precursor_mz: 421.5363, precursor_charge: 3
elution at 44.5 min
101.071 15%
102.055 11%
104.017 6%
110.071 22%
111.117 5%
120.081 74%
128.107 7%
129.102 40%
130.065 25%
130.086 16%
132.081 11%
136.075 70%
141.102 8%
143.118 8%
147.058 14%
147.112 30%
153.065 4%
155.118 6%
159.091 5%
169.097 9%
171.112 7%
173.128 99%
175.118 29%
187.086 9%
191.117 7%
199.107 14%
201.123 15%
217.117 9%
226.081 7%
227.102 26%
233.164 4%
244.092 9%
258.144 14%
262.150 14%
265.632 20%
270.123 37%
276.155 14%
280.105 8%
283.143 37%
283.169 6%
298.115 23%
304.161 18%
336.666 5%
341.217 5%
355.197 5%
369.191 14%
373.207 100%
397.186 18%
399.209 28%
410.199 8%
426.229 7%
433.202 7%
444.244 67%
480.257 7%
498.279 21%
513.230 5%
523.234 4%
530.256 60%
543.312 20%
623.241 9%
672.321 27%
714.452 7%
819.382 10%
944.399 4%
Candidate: TVENFC[+71.0371]VHSR
Confidence in the match: favoured
Lower-ranked matches: -
Precursor neutral mass: 1261.587 Da
Marked peaks: 175.118 y1, 262.150 y2, 399.209 y3, 498.279 y4, 672.321 y5, 336.666 y5++, 410.199 y6++, 201.123 b2, 173.128 a2, 102.055 imm. E, 110.071 imm. H, 120.081 imm. F

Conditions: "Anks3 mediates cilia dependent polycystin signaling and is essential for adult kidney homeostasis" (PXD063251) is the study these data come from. The sample originates from Mus musculus. Conditions of this sample: strain: Pkd1 flox/flox; Pax8rtTA; TetOCre; material: primary kidney cell culture; extract: anti-Anks3 immunoprecipitate, 75 kDa gel band. The enzyme used for digestion was trypsin. The instrument was Q Exactive Plus.